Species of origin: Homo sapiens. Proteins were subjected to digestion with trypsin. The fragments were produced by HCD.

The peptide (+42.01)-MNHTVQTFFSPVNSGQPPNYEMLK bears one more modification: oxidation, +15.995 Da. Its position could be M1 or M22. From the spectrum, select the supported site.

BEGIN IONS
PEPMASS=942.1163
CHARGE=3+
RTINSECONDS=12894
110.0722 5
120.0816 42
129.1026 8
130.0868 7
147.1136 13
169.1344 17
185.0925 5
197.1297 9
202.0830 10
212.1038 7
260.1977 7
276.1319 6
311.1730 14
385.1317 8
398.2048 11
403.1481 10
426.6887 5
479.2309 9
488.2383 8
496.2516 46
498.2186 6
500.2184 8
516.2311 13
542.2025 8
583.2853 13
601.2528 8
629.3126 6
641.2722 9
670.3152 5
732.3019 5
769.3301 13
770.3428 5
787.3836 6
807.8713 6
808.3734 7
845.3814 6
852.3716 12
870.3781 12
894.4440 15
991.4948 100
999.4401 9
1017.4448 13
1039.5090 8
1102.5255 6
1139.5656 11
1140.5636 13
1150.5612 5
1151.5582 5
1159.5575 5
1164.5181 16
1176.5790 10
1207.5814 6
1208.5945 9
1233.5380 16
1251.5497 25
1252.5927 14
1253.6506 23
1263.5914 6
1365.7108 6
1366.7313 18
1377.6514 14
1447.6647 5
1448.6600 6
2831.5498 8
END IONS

With the modification on M1 there is a fit to y8++ at 496.2516, y8 at 991.4948 and b10 at 1251.5497; with it on M22 there is not. The modification lies on M1, hence (+42.01)-M(+15.99)NHTVQTFFSPVNSGQPPNYEMLK.

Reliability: secure, 99%
Peak assignments:
  991.4948 y8
  496.2516 y8++
  120.0816 immonium F
  1251.5497 b10
  169.1344 int(PV-CO)
  1233.5380 b10-H2O
  1164.5181 b9
  894.4440 y7
  1377.6514 y12
  1252.5927 y22-NH3++
  311.1730 int(PVN)
  583.2853 int(PVNSGQ)
  769.3301 b6
  147.1136 y1
  1017.4448 b8
  852.3716 b7-H2O
  870.3781 b7
  398.2048 int(SPVN)
  202.0830 int(NS)
  1176.5790 y10
  999.4401 b8-H2O
  479.2309 int(FFSP)
  197.1297 int(PV)
  641.2722 b5
  500.2184 b8-H2O++
  542.2025 b4
  129.1026 y1-H2O
  212.1038 int(PN)
  260.1977 y2
  130.0868 y1-NH3
  1102.5255 y9-NH3
  1263.5914 y11
  787.3836 y14++
  1448.6600 b12 13C
  732.3019 int(PPNYEM)
  1447.6647 b12
  426.6887 b7-H2O++
  185.0925 int(SP)
  110.0722 immonium H
  1159.5575 y10-NH3